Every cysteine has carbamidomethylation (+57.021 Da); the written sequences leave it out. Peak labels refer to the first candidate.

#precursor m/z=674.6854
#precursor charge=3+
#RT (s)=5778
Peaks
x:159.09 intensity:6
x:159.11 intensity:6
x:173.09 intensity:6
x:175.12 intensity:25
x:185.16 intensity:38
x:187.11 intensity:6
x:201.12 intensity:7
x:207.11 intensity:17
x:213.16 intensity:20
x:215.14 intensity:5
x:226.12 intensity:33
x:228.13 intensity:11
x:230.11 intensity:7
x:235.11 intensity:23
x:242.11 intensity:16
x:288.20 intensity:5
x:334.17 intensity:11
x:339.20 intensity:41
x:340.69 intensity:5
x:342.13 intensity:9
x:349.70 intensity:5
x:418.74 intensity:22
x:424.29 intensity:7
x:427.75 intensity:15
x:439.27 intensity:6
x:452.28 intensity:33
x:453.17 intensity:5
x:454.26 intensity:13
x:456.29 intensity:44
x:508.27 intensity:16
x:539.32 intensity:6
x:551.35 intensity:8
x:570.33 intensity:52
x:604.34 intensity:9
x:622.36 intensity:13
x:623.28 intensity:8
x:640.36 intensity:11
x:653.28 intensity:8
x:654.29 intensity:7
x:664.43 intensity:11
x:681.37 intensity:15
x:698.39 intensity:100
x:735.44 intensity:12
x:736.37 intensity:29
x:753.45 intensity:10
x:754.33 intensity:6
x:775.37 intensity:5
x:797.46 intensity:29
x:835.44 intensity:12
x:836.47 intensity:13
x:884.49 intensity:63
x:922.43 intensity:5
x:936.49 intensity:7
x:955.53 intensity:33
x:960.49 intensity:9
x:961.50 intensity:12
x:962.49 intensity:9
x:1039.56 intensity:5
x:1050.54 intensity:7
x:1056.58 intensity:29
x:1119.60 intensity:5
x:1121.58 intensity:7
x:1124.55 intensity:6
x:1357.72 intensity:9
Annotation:
Imm-W	159.09
y1	175.12
a2	207.11
b2	235.11
b3	334.17
y3	508.27
y5	736.37
y6	835.44
y7	936.49
y8	1050.54
y9	1121.58
Candidates:
  AYVATQGPLANTVIDFWR (confident)
PTMs: none | Monoisotopic mass: 2021.0371 Da | Matched intensity: 16% | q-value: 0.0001 | Protein match: Tyrosine-protein phosphatase non-receptor type 12 (PTPN12, Q05209) | Position in protein: 102-119 | Species: Homo sapiens | Order not fixed by the main ion series: A1-Y2, A4-L9, I14-D15, F16-W17
Probably mixed in: VLPQLISTITASVQNPALR, charge 3, m/z 674.40; its peaks: b2 213.16, y2 288.20, y4 456.29, b5 551.35, y5 570.33, b6 664.43, y6 698.39, y7 797.46, y8 884.49, y9 955.53, y10 1056.58

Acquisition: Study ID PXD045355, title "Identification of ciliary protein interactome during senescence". Organism: Homo sapiens. Experimental condition: strain: RPTEC/TERT1; material: renal proximal tubular epithelial cells; genotype: APEX2 only; extract: streptavidin enrichment of biotinylated proteins. The digestion used trypsin. Instrument for these spectra: Q Exactive.